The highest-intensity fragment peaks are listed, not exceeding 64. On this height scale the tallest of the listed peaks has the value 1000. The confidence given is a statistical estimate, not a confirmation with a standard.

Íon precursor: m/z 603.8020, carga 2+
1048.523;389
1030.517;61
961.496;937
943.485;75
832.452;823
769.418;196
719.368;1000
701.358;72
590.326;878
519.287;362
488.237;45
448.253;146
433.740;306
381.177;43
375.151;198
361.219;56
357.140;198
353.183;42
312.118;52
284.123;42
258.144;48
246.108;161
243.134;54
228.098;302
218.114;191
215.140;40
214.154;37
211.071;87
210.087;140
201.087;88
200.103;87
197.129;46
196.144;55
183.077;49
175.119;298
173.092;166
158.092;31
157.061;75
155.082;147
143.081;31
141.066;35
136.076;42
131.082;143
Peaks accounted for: a1 131.082, int AA 143.081, y1-NH3 158.092, int EA-CO 173.092, y1 175.119, int EA-H2O 183.077, int EA 201.087, int EL-CO 215.140, a2 218.114, b2-H2O 228.098, int EL 243.134, b2 246.108, b3-H2O 357.140, y3 361.219, b3 375.151, y4 448.253, b4 488.237, y5 519.287, y6 590.326, y7-H2O 701.358, y7 719.368, y8 832.452, y9-H2O 943.485, y9 961.496, y10-H2O 1030.517, y10 1048.523
Best match: (cam)-TSELEAASSVR
P(correct): 0.80
Lower-ranked matches: none found

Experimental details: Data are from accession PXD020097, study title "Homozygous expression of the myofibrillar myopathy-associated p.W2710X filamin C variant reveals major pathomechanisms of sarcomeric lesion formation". Material from Mus musculus was analysed. Sample details: material: soleus muscle fiber sarcoplasm, laser-microdissected; extract: tryptic digest. enzyme=trypsin. Spectra were acquired on Q Exactive.